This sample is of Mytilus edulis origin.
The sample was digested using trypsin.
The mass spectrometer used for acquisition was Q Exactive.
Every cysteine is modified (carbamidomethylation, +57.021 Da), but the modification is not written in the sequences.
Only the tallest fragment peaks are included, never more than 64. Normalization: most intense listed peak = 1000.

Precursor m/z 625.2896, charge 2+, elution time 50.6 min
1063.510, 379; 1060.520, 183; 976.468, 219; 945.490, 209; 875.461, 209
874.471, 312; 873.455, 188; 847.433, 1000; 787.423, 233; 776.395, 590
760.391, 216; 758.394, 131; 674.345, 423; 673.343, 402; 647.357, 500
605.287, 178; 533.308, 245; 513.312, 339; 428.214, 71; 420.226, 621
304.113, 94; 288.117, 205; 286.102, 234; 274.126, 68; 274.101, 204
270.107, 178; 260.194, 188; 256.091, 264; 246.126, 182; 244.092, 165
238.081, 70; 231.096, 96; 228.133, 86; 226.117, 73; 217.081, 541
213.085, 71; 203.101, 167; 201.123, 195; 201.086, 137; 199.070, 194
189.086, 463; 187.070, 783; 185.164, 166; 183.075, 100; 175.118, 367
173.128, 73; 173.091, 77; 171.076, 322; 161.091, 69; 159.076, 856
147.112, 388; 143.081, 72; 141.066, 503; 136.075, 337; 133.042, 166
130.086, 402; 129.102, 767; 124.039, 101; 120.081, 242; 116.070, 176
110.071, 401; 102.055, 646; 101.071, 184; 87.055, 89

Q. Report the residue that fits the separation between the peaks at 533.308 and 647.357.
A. The difference is 114.049, which corresponds to asparagine (N), residue mass 114.043.

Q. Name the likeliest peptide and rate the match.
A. GESEAENLCIK
Reliability: 99%
Not ruled out: -

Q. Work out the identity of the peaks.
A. 847.43 = y7 | 159.08 = a2 | 187.07 = b2 | 129.10 = y1-H2O | 102.06 = imm E | 420.23 = y3 | 776.40 = y6 | 647.36 = y5 | 130.09 = y1-NH3 | 147.11 = y1 | 1063.51 = y9 | 256.09 = b3-H2O | 533.31 = y4 | 976.47 = y8 | 288.12 = SEA internal | 274.10 = b3 | 260.19 = y2 | 270.11 = SEA-H2O internal | 133.04 = imm C(cam) | 758.39 = y6-H2O | 87.06 = imm N | 428.21 = AENL internal

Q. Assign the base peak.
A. The peak at m/z 847.433 is assigned to y7, which represents the last 7 residues (AENLCIK), charge 1+.

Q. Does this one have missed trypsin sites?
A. No site was missed.

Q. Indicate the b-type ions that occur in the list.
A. b2 and b3.